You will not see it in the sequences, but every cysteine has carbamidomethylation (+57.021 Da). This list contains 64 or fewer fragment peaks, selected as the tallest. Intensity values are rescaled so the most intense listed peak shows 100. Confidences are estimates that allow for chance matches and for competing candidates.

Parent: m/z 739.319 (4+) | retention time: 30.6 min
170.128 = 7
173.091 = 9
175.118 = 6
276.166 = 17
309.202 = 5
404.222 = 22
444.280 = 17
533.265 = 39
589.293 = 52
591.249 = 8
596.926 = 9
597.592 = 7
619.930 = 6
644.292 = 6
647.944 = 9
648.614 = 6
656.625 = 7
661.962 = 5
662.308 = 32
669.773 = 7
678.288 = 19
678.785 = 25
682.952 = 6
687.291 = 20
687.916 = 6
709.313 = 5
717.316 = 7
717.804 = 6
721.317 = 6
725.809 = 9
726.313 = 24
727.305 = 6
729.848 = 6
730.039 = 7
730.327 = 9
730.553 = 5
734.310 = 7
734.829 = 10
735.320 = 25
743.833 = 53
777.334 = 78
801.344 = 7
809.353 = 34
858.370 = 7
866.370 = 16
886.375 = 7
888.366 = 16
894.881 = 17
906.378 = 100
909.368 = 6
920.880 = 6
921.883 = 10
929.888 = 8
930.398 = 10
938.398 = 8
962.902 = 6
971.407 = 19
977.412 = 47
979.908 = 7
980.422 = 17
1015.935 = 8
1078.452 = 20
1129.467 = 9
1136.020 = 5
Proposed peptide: [Acetyl]-KREEEEEEEGSIMNGSTAEDEEQTR
Confidence: 90%
Elemental formula: C115H184N34O55S; Monoisotopic mass: 2953.2367 Da; Cleavages seen: 9 of 24; Protein: Nexilin (NEXN, Q0ZGT2); Position in protein: 554-578; Neutral mass: 2953.247 Da; Order not shown by the fragments: K1-S16
Matched peaks: y7+ 906.378, y6+ 777.334, y8+ 977.412, y4+ 533.265, y5+ 662.308, b12-H2O++ 735.320, b11-H2O++ 678.785, y3+ 404.222, y9+ 1078.452, y2+ 276.166, y7-H2O+ 888.366, b16-H2O++ 13C 930.398, int. TA 173.091, b18-H2O++ 1015.935, b16-H2O++ 929.888, b15-H2O++ 886.375, y5-H2O+ 644.292, y1+ 175.118, b2-H2O+ 309.202

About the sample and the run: Sample organism: Homo sapiens. Proteolysis was carried out with trypsin. Method used for fragmentation: HCD.